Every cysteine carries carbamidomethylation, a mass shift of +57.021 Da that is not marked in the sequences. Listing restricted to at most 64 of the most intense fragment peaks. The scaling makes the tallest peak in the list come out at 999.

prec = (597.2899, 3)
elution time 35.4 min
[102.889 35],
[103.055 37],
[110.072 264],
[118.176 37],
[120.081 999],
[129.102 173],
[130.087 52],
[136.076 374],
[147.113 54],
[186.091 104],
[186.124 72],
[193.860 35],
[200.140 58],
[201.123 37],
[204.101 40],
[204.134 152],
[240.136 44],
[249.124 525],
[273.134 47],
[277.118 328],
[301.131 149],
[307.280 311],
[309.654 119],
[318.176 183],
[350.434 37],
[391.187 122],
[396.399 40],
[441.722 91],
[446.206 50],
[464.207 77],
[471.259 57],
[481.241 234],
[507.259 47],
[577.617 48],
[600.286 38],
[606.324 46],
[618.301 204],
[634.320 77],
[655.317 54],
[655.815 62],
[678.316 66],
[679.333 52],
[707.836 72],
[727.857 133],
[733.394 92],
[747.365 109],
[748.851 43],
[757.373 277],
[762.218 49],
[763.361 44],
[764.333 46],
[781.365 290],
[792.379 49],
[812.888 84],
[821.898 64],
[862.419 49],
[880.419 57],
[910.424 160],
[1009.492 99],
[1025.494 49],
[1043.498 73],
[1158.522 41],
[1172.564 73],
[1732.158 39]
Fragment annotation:
y1: 147.11
y2: 204.13
y3: 318.18
y4: 481.24
y5: 618.30
y5++: 309.65
y6: 781.37
y6++: 391.19
y8: 1043.50
y9: 1158.52
b7: 747.37
b8: 910.42
b9: 1009.49
b10: 1172.56
b11++: 655.32
y1-H2O: 129.10
y1-NH3: 130.09
y2-H2O: 186.12
y6-NH3: 764.33
int(FE-CO): 249.12
int(YH-CO): 273.13
int(FE): 277.12
int(YH): 301.13
immonium H: 110.07
immonium F: 120.08
immonium Y: 136.08
b11++ iso1: 655.82
Ranking:
  AFEVGKDYVYHYNGK, probability 99%
Formula: C84H116N20O24
Calculated monoisotopic mass: 1788.8471 Da
Error: +0.4 ppm
Explained intensity: 66%
Peptide ends: one end was not made by the enzyme

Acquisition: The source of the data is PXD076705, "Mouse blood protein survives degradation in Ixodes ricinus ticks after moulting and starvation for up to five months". Origin (species): Ixodes ricinus. Sample details: material: whole tick protein extract (pooled ticks). Proteolytic enzyme: trypsin. Run on Q Exactive HF, fragmented with HCD.